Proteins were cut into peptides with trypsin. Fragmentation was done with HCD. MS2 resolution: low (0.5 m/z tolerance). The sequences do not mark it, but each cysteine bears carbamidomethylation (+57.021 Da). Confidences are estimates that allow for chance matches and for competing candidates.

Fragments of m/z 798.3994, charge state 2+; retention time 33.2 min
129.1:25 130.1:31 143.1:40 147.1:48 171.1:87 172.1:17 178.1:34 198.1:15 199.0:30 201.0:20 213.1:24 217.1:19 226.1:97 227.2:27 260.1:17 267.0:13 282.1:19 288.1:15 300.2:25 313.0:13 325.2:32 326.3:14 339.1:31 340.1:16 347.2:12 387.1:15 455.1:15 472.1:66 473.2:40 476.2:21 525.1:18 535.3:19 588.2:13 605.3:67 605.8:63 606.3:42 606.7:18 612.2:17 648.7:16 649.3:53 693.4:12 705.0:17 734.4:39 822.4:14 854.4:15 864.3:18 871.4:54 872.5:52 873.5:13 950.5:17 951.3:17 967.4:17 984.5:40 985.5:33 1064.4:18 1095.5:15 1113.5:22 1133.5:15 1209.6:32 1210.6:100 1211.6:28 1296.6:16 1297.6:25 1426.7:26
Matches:
1. VAESPQLHEEESLK: high, 99%
Mods: none; Theoretical neutral mass: 1594.7839 Da; Precursor mass error: +0.2 ppm; Cleavages seen: 11 of 13; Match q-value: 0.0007; Neutral mass: 1594.784 Da; Cleavage: one end was not made by the enzyme
Labelled peaks:
129.1 25 y(1)-H2O
130.1 31 y(1)-NH3
143.1 40 a(2)
147.1 48 y(1)
171.1 87 b(2)
172.1 17 ?
178.1 34 ?
198.1 15 ?
199.0 30 ?
201.0 20 ?
213.1 24 ?
217.1 19 ?
226.1 97 ?
227.2 27 ?
260.1 17 y(2)
267.0 13 ?
282.1 19 b(3)-H2O
288.1 15 ?
300.2 25 b(3)
313.0 13 ?
325.2 32 ?
326.3 14 ?
339.1 31 ?
340.1 16 ?
347.2 12 y(3)
387.1 15 b(4)
455.1 15 ?
472.1 66 ?
473.2 40 ?
476.2 21 y(4)
525.1 18 ?
535.3 19 ?
588.2 13 y(5)-NH3
605.3 67 y(5)
605.8 63 y(10)++
606.3 42 ?
606.7 18 ?
612.2 17 b(6)
648.7 16 ?
649.3 53 y(11)++
693.4 12 ?
705.0 17 ?
734.4 39 y(6)
822.4 14 ?
854.4 15 y(7)-NH3
864.3 18 ?
871.4 54 y(7)
872.5 52 ?
873.5 13 ?
950.5 17 ?
951.3 17 ?
967.4 17 y(8)-NH3
984.5 40 y(8)
985.5 33 ?
1064.4 18 ?
1095.5 15 y(9)-NH3
1113.5 22 ?
1133.5 15 ?
1209.6 32 y(10)
1210.6 100 ?
1211.6 28 ?
1296.6 16 y(11)
1297.6 25 ?
1426.7 26 ?